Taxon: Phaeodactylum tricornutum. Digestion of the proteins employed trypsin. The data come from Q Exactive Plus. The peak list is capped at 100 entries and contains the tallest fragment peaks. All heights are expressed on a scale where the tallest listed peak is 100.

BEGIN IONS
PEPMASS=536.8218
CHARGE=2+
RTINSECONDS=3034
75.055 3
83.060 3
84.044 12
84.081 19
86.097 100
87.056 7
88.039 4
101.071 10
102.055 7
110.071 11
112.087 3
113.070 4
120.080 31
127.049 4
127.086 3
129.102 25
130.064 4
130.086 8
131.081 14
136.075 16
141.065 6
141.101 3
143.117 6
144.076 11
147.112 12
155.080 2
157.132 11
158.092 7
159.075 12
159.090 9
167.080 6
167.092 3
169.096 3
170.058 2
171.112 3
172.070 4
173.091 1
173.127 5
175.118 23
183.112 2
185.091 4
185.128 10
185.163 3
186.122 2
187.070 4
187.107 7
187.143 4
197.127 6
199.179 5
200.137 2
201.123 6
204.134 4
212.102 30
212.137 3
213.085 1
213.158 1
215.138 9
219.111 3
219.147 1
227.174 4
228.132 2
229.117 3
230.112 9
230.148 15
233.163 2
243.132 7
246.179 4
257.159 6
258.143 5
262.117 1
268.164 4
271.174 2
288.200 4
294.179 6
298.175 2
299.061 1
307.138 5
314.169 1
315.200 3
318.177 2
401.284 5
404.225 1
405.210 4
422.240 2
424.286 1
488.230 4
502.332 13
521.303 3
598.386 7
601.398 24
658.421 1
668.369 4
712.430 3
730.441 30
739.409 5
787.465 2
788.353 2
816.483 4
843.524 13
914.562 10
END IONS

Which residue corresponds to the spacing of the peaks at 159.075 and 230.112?
Gap: 71.037 | Match: alanine (A) | Residue mass: 71.037

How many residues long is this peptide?
A total of 10 residues.

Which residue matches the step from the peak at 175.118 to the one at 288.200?
The spacing of 113.082 matches leucine or isoleucine (L/I), whose residue mass is 113.084.

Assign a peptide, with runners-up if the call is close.
ASALEVTLLR
Posterior probability: 0.99

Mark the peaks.
84.044	imm. E-H2O
86.097	imm. L/I
102.055	imm. E
112.087	imm. R-NH3
131.081	a2
141.065	b2-H2O
157.132	int AL-CO
158.092	y1-NH3
159.075	b2
173.127	int VT-CO
175.118	y1
183.112	int VT-H2O
185.128	int AL
187.143	int TL-CO
197.127	int TL-H2O
199.179	int LL-CO
201.123	int VT
212.102	b3-H2O
215.138	int TL
227.174	int LL
229.117	int EV
230.112	b3
243.132	int LE
271.174	y2-NH3
288.200	y2
314.169	int ALE
401.284	y3
502.332	y4
601.398	y5
712.430	y6-H2O
730.441	y6
843.524	y7
914.562	y8

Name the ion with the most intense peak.
m/z: 86.097 | Ion: imm. L/I | Description: the immonium ion of leucine or isoleucine

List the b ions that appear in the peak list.
b2 and b3.